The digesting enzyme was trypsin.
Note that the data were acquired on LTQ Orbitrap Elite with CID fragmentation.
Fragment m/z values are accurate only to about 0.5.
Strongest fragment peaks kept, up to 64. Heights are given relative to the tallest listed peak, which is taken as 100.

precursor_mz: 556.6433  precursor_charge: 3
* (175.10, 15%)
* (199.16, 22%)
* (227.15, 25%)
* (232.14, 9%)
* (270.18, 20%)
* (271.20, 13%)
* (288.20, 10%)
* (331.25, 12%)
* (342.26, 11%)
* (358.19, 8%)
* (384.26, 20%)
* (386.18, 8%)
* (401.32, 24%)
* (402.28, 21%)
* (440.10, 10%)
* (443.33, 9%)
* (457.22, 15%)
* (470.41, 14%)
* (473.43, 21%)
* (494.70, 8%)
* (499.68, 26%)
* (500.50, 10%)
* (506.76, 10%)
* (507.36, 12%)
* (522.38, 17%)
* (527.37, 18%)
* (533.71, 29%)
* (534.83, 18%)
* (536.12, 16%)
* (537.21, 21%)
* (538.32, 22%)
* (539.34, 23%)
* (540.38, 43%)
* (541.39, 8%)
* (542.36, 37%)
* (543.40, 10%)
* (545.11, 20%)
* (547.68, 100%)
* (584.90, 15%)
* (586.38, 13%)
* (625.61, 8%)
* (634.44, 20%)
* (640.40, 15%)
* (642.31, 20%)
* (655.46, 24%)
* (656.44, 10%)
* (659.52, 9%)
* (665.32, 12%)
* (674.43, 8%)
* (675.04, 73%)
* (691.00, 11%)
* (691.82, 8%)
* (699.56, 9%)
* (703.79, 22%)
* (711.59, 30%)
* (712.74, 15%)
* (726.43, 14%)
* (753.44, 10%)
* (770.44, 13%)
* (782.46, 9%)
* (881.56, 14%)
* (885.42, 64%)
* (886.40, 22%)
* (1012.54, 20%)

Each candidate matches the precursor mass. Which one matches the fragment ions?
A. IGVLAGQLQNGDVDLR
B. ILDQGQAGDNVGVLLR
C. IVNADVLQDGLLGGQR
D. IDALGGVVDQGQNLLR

(B)
Matches among the b and y ions: 5 for A, 16 for B, 1 for C and 5 for D.

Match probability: 0.99
Ions assigned: {"y(1)+": 175.10, "y(2)+": 288.20, "y(3)+": 401.32, "y(7)+": 770.44, "y(8)+": 885.42, "y(8)++": 443.33, "b(2)+": 227.15, "b(3)+": 342.26, "b(4)+": 470.41, "b(5)+": 527.37, "b(6)+": 655.46, "b(7)+": 726.43, "b(10)+": 1012.54, "b(10)++": 506.76, "b(12)++": 584.90, "b(13)++": 634.44, "b(14)++": 691.00, "y(5)-NH3+": 540.38, "y(7)-NH3+": 753.44, "b(11)-H2O++": 547.68, "a(2)+": 199.16, "y(5)-NH3+ isotope": 541.39, "y(8)+ isotope": 886.40}